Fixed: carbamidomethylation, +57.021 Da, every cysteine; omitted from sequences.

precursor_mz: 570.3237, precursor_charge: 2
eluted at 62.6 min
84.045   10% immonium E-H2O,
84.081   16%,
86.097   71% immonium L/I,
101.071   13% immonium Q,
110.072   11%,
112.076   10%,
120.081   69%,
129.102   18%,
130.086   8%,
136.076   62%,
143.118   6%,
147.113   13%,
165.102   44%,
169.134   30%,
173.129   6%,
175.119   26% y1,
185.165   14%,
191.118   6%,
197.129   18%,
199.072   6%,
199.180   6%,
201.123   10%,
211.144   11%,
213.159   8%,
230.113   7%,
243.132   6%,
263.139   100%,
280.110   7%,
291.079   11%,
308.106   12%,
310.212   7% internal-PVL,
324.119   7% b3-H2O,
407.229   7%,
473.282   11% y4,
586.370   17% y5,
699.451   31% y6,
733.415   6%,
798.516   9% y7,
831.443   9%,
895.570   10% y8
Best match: EDPVLLQGIR (confident, 99%)
Molecular formula: C50H86N14O16
Monoisotopic mass: 1138.6346 Da
Precursor mass error: -1.6 ppm
Explained intensity: 28%
Backbone bonds with an ion: 6 of 9
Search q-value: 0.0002
Protein match: Lysine-specific demethylase 3B (KDM3B, Q7LBC6)
Residues: 102-111
Taxon: Homo sapiens
Precursor neutral mass: 1138.633 Da
Residues whose order the peaks leave open: E1-D2, Q7-I9

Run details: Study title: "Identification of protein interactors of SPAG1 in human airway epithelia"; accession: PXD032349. Source species: Homo sapiens. The study seeks the protein interaction partners of the dynein axonemal assembly factor SPAG1 in human airway epithelia, to understand its role in assembling ciliary dynein arms and in primary ciliary dyskinesia. SPAG1 was immunoprecipitated and the co-purified proteins were identified by LC-MS/MS in three separate acquisition batches. Protease: trypsin. Acquisition: HCD on Q Exactive HF.